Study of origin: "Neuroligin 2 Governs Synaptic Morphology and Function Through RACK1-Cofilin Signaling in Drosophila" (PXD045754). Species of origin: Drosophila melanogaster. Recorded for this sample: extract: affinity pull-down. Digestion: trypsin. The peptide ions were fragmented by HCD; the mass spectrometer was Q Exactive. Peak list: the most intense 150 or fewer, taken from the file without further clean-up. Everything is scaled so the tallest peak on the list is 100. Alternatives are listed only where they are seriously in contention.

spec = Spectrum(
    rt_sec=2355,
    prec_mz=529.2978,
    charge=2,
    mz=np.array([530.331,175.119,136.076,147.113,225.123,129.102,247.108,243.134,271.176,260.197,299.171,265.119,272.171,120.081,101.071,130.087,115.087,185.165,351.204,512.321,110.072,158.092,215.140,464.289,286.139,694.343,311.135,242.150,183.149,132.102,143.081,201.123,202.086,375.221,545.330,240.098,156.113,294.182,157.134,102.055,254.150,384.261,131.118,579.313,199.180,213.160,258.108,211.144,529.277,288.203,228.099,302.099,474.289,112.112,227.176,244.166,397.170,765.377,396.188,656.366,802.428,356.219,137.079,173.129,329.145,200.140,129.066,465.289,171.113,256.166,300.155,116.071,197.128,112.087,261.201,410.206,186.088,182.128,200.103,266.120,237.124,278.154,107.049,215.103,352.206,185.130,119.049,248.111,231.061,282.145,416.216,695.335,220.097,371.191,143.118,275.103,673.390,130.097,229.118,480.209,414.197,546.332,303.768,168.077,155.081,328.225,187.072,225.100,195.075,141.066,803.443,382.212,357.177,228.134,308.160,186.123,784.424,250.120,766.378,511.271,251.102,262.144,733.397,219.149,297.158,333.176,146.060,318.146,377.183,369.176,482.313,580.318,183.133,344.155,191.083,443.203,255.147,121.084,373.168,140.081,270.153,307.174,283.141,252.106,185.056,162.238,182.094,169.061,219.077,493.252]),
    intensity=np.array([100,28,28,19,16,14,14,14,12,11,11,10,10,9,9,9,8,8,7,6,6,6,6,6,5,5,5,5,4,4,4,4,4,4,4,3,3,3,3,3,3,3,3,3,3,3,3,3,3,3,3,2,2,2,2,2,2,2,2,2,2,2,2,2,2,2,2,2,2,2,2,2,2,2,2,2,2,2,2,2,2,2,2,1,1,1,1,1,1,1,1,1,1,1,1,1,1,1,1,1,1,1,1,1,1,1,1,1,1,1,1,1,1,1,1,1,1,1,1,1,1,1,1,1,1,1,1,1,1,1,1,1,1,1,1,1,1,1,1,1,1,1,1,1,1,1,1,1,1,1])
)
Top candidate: AALEQAVDIK
Confidence: confident
Also possible: none
Elemental formula: C46H80N12O16 | Calculated monoisotopic mass: 1056.5815 Da | Cleavages seen: 8 of 9 | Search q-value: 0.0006 | Species: Drosophila melanogaster | Order not shown by the fragments: none
Fragment ions: 101.071 = immonium Q; 102.055 = immonium E; 115.087 = a2; 129.102 = y1-H2O; 130.087 = y1-NH3; 143.081 = b2; 147.113 = y1; 256.166 = b3; 260.197 = y2; 261.201 = y2 M+1; 375.221 = y3; 474.289 = y4; 545.330 = y5; 546.332 = y5 M+1; 656.366 = y6-NH3; 673.390 = y6; 784.424 = y7-H2O; 802.428 = y7